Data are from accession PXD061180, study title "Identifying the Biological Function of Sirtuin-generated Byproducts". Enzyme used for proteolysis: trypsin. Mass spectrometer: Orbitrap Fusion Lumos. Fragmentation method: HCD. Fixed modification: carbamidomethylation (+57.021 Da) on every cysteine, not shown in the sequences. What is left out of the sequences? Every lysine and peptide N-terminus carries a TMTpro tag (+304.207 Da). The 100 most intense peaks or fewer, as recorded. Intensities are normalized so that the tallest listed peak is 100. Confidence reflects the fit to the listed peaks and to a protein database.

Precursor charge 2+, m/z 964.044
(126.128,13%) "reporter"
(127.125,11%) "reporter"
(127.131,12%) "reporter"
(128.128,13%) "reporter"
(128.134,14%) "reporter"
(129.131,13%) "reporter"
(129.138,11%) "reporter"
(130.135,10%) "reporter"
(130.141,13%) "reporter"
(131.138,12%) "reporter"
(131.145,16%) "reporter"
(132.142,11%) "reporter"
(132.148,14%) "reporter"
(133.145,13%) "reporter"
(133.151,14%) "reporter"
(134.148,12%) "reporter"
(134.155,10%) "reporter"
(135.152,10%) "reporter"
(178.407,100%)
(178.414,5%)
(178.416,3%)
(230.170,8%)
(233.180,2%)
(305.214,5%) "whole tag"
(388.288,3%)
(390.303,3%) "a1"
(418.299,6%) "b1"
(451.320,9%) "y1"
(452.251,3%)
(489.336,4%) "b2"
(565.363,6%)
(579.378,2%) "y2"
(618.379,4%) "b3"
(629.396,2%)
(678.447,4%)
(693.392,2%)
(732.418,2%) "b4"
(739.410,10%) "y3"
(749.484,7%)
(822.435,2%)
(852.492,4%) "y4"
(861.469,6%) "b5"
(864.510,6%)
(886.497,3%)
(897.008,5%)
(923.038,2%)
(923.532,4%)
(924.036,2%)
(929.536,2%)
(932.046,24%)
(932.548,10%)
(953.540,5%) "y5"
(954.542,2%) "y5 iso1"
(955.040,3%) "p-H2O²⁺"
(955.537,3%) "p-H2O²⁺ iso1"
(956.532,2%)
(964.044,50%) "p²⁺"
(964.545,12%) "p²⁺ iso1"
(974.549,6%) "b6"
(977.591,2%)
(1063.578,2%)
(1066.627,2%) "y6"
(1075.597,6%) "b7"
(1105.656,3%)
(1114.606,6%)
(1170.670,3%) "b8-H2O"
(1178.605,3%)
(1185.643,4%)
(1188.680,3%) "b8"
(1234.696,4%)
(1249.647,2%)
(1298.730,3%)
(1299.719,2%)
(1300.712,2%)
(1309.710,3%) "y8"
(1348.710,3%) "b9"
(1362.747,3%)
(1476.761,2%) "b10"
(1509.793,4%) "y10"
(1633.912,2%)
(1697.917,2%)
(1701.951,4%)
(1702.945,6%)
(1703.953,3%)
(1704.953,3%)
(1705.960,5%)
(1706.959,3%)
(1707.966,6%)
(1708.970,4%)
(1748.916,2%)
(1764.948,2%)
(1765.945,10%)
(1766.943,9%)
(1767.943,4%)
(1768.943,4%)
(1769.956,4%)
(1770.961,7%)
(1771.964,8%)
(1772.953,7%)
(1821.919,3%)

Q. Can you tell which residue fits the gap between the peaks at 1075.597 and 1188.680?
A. Spacing 113.083 -> leucine or isoleucine (L/I), residue mass 113.084.

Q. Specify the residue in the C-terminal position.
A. The residue is lysine (K).

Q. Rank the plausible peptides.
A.
1) LAENEITLCQK	99%

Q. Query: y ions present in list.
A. y1, y2, y3, y4, y5, y6, y8 and y10.